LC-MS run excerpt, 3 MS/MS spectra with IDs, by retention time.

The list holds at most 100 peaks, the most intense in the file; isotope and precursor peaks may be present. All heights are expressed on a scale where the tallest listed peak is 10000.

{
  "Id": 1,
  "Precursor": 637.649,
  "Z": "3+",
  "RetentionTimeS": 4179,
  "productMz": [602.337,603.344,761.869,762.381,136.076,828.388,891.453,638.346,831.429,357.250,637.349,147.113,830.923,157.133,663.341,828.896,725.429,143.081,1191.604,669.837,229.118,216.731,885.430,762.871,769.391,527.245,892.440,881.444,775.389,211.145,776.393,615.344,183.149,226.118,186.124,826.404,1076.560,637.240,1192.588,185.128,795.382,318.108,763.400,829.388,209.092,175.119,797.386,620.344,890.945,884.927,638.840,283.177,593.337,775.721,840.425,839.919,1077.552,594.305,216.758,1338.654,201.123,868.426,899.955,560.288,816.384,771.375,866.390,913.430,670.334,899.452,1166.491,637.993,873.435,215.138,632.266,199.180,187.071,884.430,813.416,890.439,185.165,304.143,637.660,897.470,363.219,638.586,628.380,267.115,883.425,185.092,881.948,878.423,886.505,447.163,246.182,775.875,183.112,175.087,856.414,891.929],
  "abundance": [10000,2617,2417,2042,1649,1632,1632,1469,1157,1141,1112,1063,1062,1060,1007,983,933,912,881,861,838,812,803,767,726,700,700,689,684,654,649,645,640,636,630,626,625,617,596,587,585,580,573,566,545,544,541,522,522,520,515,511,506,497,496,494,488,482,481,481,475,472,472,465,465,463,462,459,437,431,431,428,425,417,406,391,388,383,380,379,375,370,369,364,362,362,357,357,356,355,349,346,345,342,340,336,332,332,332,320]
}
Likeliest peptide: AAIDW(+15.99)FDGKEFSGNPIK
Confidence in the match: probable, 90%
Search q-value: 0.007
Assigned peaks: 147.113 y1, 357.250 y3, 615.344 y6, 891.453 y8, 1076.560 y10, 1191.604 y11, 1338.654 y12, 669.837 y12(2+), 828.388 y14(2+), 884.927 y15(2+), 143.081 b2, 873.435 y8-H2O, 761.869 y13-H2O(2+), 670.334 y12(2+) 13C, 828.896 y14(2+) 13C, 885.430 y15(2+) 13C

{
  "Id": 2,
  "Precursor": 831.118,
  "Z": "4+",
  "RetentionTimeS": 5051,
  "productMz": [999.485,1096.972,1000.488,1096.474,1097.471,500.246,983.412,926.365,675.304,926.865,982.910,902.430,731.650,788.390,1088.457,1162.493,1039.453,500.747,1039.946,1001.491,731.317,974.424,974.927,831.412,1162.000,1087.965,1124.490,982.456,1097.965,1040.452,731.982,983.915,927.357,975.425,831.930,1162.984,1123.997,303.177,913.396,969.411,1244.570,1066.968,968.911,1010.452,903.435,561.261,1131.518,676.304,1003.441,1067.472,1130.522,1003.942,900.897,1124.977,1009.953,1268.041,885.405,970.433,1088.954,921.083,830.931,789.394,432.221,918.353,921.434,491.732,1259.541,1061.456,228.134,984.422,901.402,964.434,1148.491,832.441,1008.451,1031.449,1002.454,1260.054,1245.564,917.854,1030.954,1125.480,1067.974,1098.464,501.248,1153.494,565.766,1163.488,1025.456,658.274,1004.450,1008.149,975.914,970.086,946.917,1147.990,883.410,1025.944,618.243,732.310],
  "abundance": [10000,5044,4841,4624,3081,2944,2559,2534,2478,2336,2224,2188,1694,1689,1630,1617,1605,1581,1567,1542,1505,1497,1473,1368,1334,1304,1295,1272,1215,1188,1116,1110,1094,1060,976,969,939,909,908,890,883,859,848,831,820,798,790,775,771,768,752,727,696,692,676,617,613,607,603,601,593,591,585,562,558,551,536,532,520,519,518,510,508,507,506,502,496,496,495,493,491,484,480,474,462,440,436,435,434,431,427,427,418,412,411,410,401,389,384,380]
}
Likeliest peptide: ADNNFNKEQQNAFYEILNMPNLNEEQR with a calcium ion in place of two protons (+37.947 Da); the site is not settled
Confidence in the match: probable, 90%
Source protein: Immunoglobulin G-binding protein A (spa, P38507) | Location: 154-180
Assigned peaks: 303.177 y2, 432.221 y3, 561.261 y4, 675.304 y5, 788.390 y6, 902.430 y7, 999.485 y8, 500.246 y8(2+), 1130.522 y9, 565.766 y9(2+), 1244.570 y10, 900.897 y14(2+), 974.424 y15(2+), 1009.953 y16(2+), 1066.968 y17(2+), 1259.541 y20(2+), 1061.456 b9, 926.365 b15(2+), 982.910 b16(2+), 1039.453 b17(2+), 1096.474 b18(2+), 1162.000 b19(2+), 658.274 y5-NH3, 885.405 y7-NH3, 982.456 y8-NH3, 491.732 y8-NH3(2+), 917.854 b15-NH3(2+), 1030.954 b17-NH3(2+), 1087.965 b18-NH3(2+), 1153.494 b19-NH3(2+), 228.134 int(LN), 500.747 y8(2+) 13C, 501.248 y8(2+) 13C2, 676.304 y5 13C, 789.394 y6 13C, 901.402 y14(2+) 13C, 903.435 y7 13C, 918.353 b15-NH3(2+) 13C, 926.865 b15(2+) 13C, 974.927 y15(2+) 13C, 975.425 y15(2+) 13C2, 983.412 b16(2+) 13C, 983.915 b16(2+) 13C2, 984.422 b16(2+) 13C3, 1000.488 y8 13C, 1001.491 y8 13C2, 1010.452 y16(2+) 13C, 1031.449 b17-NH3(2+) 13C, 1067.472 y17(2+) 13C, 1067.974 y17(2+) 13C2, 1088.457 b18-NH3(2+) 13C, 1088.954 b18-NH3(2+) 13C2, 1096.972 b18(2+) 13C, 1097.471 b18(2+) 13C2, 1097.965 b18(2+) 13C3, 1131.518 y9 13C, 1162.493 b19(2+) 13C, 1162.984 b19(2+) 13C2, 1163.488 b19(2+) 13C3, 1245.564 y10 13C

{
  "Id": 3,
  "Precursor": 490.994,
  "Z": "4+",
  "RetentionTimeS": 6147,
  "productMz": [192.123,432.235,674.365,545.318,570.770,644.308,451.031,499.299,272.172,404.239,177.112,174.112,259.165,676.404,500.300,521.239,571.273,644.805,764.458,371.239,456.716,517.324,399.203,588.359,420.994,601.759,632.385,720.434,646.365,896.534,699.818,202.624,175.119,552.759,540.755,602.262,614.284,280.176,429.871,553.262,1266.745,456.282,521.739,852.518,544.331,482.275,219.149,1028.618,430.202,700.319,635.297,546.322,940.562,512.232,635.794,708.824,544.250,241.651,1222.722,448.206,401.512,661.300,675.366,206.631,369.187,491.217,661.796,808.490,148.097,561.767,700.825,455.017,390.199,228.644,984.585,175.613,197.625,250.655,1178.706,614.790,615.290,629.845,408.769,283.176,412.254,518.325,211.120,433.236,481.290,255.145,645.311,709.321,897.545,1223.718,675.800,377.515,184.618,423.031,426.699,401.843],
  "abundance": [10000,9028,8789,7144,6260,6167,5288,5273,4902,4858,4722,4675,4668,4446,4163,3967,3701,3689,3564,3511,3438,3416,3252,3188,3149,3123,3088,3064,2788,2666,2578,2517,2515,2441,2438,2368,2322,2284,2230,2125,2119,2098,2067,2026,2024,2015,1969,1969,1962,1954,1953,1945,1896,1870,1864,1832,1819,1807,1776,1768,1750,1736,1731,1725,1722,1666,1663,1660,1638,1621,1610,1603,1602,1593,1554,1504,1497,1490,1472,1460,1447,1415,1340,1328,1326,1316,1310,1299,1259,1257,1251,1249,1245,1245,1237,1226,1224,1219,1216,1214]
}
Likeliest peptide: ARGFLEFVEDFIQVPR and a calcium ion in place of two protons (+37.947 Da), position not fixed by the fragments
Confidence in the match: probable, 90%
Source protein: RNA-binding protein FXR1 (Fxr1, Q61584) | Location: 275-290
Assigned peaks: 175.119 y1, 272.172 y2, 371.239 y3, 499.299 y4, 456.716 y7(2+), 521.239 y8(2+), 570.770 y9(2+), 644.308 y10(2+), 708.824 y11(2+), 432.235 b4, 545.318 b5, 674.365 b6, 601.759 b10(2+), 255.145 y2-NH3, 481.290 y4-H2O, 482.275 y4-NH3, 448.206 y7-NH3(2+), 512.232 y8-H2O(2+), 561.767 y9-H2O(2+), 635.297 y10-H2O(2+), 699.818 y11-H2O(2+), 211.120 b2-NH3, 404.239 a4, 517.324 a5, 646.365 a6, 390.199 int(FLE), 433.236 b4 13C, 518.325 a5 13C, 521.739 y8(2+) 13C, 546.322 b5 13C, 571.273 y9(2+) 13C, 602.262 b10(2+) 13C, 635.794 y10-H2O(2+) 13C, 644.805 y10(2+) 13C, 645.311 y10(2+) 13C2, 675.366 b6 13C, 700.319 y11-H2O(2+) 13C, 700.825 y11-H2O(2+) 13C2, 709.321 y11(2+) 13C

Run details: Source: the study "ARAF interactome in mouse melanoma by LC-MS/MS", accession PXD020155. The analysed material came from Mus musculus. Recorded for this sample: strain: NRAS-mutated mouse melanoma cells; material: cultured melanoma cells; medium: HAM F-12 with 10% fetal bovine serum; extract: anti-ARAF immunoprecipitation, on-bead tryptic digest. Enzymatic digestion was performed using trypsin. Spectra from Q Exactive HF-X, fragmentation method HCD.